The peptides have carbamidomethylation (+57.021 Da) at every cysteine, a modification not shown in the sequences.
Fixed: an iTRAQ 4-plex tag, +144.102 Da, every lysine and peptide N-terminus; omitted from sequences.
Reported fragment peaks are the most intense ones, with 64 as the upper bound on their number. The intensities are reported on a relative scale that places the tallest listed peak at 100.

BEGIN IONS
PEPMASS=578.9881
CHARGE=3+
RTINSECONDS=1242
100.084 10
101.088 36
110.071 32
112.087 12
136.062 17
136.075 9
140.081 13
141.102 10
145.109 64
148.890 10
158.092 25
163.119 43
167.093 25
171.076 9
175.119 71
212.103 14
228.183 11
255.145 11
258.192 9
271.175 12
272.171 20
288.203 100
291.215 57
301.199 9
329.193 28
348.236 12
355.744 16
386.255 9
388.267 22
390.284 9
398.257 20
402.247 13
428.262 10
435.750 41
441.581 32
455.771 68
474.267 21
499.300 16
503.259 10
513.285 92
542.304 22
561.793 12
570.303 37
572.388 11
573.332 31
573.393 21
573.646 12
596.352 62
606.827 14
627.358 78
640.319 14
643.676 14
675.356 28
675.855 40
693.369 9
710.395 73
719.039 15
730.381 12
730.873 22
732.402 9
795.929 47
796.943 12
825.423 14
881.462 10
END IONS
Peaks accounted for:
110.07 → Imm-H
112.09 → Imm-R-NH3
145.11 → tag ion
158.09 → y1-NH3
175.12 → y1
212.10 → int. NP
255.15 → y2-NH3
258.19 → b1
272.17 → y2
386.26 → b2
398.26 → b4²⁺
455.77 → b5²⁺
499.30 → y4
503.26 → int. KDD
513.29 → b6²⁺
561.79 → b7-NH3²⁺
570.30 → b7²⁺
596.35 → y5
606.83 → y9²⁺
640.32 → int. HKDD
675.36 → y10²⁺
675.86 → b9²⁺
693.37 → y6-NH3
710.40 → y6
730.38 → y11-H2O²⁺
730.87 → y11-NH3²⁺
732.40 → b10²⁺
825.42 → y7
Interpretation: LQHKDDNPNLPR
ID confidence: 99%
Mods: only the fixed ones
Formula: C69[13C]6H123N23[15N]2O22
Theoretical neutral mass: 1733.9417 Da
Precursor error: +0.5 ppm
Bonds covered: 11 of 11
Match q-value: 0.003
Protein match: Albumin (ALB, P02768)
Position in protein: 127-138
Organism: Homo sapiens
Precursor neutral mass: 1733.942 Da
Termini: one end was not made by the enzyme

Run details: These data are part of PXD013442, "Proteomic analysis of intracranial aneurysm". The biological material was derived from Homo sapiens. Sample details: material: brain vessel tissue; groups in itraq mix: control and three intracranial aneurysm subgroups (pooled). Proteins were cut into peptides with trypsin. Acquisition details: instrument LTQ Orbitrap, fragmentation HCD.